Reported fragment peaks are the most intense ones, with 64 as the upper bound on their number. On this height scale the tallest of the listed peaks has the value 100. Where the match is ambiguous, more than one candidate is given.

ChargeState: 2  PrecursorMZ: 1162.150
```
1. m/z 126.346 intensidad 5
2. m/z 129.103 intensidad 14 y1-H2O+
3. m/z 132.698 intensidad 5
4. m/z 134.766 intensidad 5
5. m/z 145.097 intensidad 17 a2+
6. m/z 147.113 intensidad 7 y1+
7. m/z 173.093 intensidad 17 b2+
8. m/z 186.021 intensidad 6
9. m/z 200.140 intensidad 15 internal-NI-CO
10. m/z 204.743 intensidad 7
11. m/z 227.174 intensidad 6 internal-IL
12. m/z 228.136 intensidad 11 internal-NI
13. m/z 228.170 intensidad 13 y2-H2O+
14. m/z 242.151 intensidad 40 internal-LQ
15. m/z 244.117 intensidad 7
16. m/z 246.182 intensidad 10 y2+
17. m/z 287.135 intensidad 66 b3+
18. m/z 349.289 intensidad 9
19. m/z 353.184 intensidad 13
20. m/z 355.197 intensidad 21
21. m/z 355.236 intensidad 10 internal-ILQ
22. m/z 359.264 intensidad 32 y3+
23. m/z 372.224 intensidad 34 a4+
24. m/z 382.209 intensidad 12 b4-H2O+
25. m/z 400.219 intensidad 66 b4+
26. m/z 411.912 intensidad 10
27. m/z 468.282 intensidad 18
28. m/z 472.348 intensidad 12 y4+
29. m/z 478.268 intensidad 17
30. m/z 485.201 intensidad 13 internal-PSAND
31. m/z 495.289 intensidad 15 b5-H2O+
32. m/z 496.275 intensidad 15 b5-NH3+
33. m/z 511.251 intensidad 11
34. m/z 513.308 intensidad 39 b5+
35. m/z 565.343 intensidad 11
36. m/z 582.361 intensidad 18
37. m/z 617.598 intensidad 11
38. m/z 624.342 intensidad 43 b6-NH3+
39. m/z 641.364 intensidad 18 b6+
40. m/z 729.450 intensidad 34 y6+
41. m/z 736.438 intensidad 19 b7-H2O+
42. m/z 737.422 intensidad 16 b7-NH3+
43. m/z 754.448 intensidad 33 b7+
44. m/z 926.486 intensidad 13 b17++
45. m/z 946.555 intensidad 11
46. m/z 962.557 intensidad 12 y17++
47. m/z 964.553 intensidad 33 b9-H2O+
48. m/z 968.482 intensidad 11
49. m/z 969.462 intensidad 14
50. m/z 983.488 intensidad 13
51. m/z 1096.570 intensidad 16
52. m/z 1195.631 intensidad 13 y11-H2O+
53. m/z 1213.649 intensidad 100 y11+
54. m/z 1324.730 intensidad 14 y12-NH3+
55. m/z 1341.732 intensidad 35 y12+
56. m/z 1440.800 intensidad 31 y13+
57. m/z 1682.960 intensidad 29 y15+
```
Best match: TANILQLQ[+0.9840]VKPSANDQELLVK - secure, 99%
Modified residues: deamidation on Q8 | Molecular formula: C102H175N27O34 | Calculated mass: 2322.2795 Da | Share of listed intensity explained: 79% | From protein: BPI fold-containing family B member 1 (BPIFB1, Q8TDL5) | Position in protein: 91-111 | Stretches of unproven order: T1-A2, P11-D15, Q16-E17

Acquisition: Sample species: Homo sapiens. Peptide fragmentation: HCD.